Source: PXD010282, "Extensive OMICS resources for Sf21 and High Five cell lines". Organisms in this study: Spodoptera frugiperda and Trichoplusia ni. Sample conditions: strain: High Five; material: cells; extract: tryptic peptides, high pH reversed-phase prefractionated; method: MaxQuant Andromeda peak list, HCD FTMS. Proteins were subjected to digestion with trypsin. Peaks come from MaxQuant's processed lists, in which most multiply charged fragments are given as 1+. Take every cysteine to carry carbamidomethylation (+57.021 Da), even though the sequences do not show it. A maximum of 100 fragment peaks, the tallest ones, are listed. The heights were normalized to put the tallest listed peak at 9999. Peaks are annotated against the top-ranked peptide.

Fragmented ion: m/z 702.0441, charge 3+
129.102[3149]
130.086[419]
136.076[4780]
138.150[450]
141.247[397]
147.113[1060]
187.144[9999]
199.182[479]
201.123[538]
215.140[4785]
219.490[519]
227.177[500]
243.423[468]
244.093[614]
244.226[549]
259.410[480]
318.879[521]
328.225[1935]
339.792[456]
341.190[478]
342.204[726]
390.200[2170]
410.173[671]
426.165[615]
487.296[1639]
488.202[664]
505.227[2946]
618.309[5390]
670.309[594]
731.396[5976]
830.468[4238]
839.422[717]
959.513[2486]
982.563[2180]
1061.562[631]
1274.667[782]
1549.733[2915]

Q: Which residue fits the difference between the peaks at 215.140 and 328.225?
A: gap=113.085; residue=leucine or isoleucine (L/I); residue mass=113.084

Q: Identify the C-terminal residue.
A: The residue is lysine (K).

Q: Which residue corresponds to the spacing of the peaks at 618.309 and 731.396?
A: Between the peaks lies a gap of 113.087, matching leucine or isoleucine (L/I), for which the residue mass is 113.084.

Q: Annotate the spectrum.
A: 129.102 = y1-H2O | 130.086 = y1-NH3 | 136.076 = imm(Y) | 147.113 = y1 | 187.144 = a2 | 199.182 = internal-LI-CO | 215.140 = b2 | 227.177 = internal-LI | 244.093 = internal-NE | 328.225 = b3 | 342.204 = internal-EVL | 390.200 = y3 | 488.202 = y4-NH3 | 505.227 = y4 | 618.309 = y5 | 731.396 = y6 | 830.468 = y7 | 839.422 = y14(2+) | 959.513 = y8 | 982.563 = b9 | 1274.667 = b11 | 1549.733 = y13

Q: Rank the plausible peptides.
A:
- TLIVKPDNTYEVLIDNEK, high

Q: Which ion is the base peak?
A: For m/z 187.144, the assignment is a2: the first 2 residues (TL), charge 1+, minus CO.

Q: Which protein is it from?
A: Calreticulin (LOC118281274, A0A2H1WNA6, Spodoptera frugiperda), residues 173 to 190 (other genes whose proteins hold it: 1).